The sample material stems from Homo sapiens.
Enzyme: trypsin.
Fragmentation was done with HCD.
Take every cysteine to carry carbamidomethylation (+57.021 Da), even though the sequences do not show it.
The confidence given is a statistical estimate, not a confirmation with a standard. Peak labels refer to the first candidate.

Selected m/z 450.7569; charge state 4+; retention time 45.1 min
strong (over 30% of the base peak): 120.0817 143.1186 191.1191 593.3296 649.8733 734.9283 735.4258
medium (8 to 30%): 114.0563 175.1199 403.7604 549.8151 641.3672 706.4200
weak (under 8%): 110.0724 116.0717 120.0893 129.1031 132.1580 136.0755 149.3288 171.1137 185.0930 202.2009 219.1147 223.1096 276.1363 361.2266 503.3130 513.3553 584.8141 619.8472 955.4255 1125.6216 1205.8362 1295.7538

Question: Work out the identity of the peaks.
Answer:
mz,ion
110.07,imm H
114.06,b1
120.08,imm F
136.08,imm Y
143.12,int. GI-CO
171.11,int. GI
175.12,y1
185.09,b2
191.12,int. AF-CO
219.11,int. AF
276.14,int. AFG
403.76,y6²⁺
513.36,y4
549.82,y8²⁺
584.81,y9-NH3²⁺
593.33,y9²⁺
641.37,y10-NH3²⁺
649.87,y10²⁺
706.42,y11²⁺
734.93,y12²⁺

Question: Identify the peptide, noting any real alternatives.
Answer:
  [Acetyl]-AAFGILSYEHRPLKR: 99%

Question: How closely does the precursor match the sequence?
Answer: The error is +7.9 ppm, given a calculated m/z of 450.7533.

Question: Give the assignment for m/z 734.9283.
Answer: At m/z 734.9283 the ion is y12²⁺, which denotes the last 12 residues (GILSYEHRPLKR), charge 2+.

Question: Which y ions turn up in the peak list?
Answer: y1, y4, y6, y8, y9, y10, y11 and y12.

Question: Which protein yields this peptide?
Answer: Mediator of RNA polymerase II transcription subunit 12 (MED12, Q93074), residues 2 to 16.